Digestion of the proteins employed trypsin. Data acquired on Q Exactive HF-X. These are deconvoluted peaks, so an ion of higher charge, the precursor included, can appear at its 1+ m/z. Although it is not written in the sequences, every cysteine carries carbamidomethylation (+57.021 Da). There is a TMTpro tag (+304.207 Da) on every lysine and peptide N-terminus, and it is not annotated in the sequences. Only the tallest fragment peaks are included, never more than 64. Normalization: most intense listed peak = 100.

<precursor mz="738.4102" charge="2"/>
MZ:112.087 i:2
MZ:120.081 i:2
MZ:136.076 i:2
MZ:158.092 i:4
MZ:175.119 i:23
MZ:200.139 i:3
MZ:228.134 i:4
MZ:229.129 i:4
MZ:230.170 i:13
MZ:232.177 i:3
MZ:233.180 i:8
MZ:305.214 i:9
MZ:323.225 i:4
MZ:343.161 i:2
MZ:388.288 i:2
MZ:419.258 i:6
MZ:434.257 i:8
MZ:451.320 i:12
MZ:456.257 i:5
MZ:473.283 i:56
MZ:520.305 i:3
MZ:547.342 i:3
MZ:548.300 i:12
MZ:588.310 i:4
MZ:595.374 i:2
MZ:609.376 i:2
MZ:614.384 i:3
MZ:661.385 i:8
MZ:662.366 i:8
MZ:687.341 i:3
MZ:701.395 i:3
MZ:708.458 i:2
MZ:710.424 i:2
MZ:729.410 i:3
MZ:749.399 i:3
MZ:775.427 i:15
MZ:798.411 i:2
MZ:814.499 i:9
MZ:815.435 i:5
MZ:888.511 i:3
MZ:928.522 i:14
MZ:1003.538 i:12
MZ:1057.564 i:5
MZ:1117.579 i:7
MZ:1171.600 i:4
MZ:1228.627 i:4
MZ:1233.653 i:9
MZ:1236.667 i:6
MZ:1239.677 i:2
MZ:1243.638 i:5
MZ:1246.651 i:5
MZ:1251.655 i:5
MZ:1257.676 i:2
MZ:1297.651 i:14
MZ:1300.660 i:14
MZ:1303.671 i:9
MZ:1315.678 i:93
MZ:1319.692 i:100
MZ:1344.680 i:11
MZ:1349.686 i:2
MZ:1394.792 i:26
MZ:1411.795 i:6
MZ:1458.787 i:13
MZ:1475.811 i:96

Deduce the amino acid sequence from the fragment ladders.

In neutral form, the 2+ precursor at m/z 738.4102 has a mass of 1474.806 Da.

y ions: C-terminus first, starting mass water plus a proton (19.018):
y1 175.119: +156.101 = R
y(n) 473.283: +298.164 = a gap, not read here
y(n) 588.310: +115.027 = D
y(n) 701.395: +113.085 = L/I
y(n) 815.435: +114.040 = N
y(n) 928.522: +113.087 = L/I
y(n) 1057.564: +129.042 = E
Remainder from the last y ion to MH+: 418.25 = N with the terminal +304.21

b ladder (N-terminus first), start = proton (1.007):
b1 419.258: +418.251 = N with the terminal +304.21
b2 548.300: +129.042 = E
b3 661.385: +113.085 = L/I
b4 775.427: +114.042 = N
b5 888.511: +113.084 = L/I
b6 1003.538: +115.027 = D
b7 1117.579: +114.041 = N
Taking water and the last b ion from MH+ leaves 340.22 = a gap, not read here

b 1117.579 plus y 175.119 differs from the neutral mass plus two protons by 184.12 = maybe A + L/I; order not shown

The steps fix NELNLDN[184.12]R, where a mass stands for residues that they leave open. Read L as L or I.

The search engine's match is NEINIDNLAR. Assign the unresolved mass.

The gap of 184.12 is LA, calculated 184.121.
The peptide's calculated mass is 1474.806 Da.

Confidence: 0.99
Labelled peaks: 1475.811: precursor, 473.283: y4, 175.119: y1, 775.427: b4, 928.522: y8, 548.300: b2, 1003.538: b6, 305.214: intact tag, 661.385: b3, 1117.579: b7, 419.258: b1, 456.257: y4-NH3, 815.435: y7, 1057.564: y9, 229.129: y2-NH3, 158.092: y1-NH3, 588.310: y5, 729.410: precursor-H2O^2, 701.395: y6, 888.511: b5, 520.305: a2, 343.161: int(NID), 112.087: Imm-R-NH3, 798.411: y7-NH3